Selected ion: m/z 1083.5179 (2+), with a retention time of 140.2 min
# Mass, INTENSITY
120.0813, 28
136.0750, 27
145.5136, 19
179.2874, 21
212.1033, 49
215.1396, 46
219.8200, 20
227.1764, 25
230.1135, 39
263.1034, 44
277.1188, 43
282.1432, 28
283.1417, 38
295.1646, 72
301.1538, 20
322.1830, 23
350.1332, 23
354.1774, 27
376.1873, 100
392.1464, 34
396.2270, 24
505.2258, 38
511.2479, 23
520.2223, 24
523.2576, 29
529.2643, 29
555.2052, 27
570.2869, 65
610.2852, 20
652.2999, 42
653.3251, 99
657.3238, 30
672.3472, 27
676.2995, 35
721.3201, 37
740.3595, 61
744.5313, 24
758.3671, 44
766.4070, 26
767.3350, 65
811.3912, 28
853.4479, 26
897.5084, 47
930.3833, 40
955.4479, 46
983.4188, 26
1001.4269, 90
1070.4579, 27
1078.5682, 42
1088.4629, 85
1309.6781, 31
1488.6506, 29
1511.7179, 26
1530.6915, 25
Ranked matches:
1. FDIFEDYASPTTAAQTLLY - 0.99
Chemical formula: C101H144N20O33
Error: +0.4 ppm
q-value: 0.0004
Cleavage: one end was not made by the enzyme
Order not shown by the fragments: F1-D2, P10-L17, L18-Y19
Explained peaks: 295.1646 y2; 1078.5682 y10; 263.1034 b2; 376.1873 b3; 523.2576 b4; 652.2999 b5; 767.3350 b6; 930.3833 b7; 1001.4269 b8; 1088.4629 b9; 983.4188 b8-18; 1070.4579 b9-18; 283.1417 internal-AQT-18; 301.1538 internal-AQT; 350.1332 internal-DYA; 392.1464 internal-FED; 570.2869 internal-PTTAAQ; 120.0813 imm. F; 136.0750 imm. Y

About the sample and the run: Sample source (organism): Homo sapiens. Experimental condition: strain: HEK293T; material: cells; genotype: overexpression of FLAG-tagged LARS; extract: anti-FLAG affinity purification, in-gel digest of LARS band. Proteolytic enzyme: trypsin. The instrument was Orbitrap Eclipse.